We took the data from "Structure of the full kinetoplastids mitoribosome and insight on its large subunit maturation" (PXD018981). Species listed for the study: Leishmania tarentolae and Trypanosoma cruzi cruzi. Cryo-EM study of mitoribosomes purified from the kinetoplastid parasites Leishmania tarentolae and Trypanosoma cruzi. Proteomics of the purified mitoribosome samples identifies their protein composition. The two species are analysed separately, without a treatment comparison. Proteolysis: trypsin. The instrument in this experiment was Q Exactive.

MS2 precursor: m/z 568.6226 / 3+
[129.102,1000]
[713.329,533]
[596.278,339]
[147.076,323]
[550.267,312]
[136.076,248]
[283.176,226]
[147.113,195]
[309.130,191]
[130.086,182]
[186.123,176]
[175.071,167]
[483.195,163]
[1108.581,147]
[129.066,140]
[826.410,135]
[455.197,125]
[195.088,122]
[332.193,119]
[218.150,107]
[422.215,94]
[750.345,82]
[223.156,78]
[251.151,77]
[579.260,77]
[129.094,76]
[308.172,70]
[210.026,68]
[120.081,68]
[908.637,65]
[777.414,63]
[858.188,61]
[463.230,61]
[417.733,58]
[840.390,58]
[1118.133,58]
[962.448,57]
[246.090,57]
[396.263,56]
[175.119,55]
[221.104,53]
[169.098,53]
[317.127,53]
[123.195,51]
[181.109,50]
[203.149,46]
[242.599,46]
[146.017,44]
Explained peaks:
* 147.113 = y1+
* 218.150 = y2+
* 332.193 = y3+
* 463.230 = y4+
* 550.267 = y5+
* 713.329 = y6+
* 826.410 = y7+
* 1108.581 = y10+
* 175.071 = b2+
* 483.195 = b5+
* 596.278 = b6+
* 129.102 = y1-H2O+
* 130.086 = y1-NH3+
* 147.076 = a2+
* 455.197 = a5+
* 186.123 = internal GK
* 195.088 = internal GH
* 223.156 = internal HL-CO
* 246.090 = internal MN
* 251.151 = internal HL
* 283.176 = internal PGK
* 308.172 = internal GHL
* 309.130 = internal NGH
* 317.127 = internal MNA
* 396.263 = internal LPGK
* 422.215 = internal NGHL
* 136.076 = imm Y
Possible peptides:
- SSNGHLPGKIYSMNAK | firm
Modifications: none
Calculated monoisotopic mass: 1702.8461 Da
Mass error: -0.1 ppm
Intensity explained: 80%
Cleavages seen: 10 of 15
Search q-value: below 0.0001
Protein's organism: Leishmania tarentolae
Observed mass: 1702.846 Da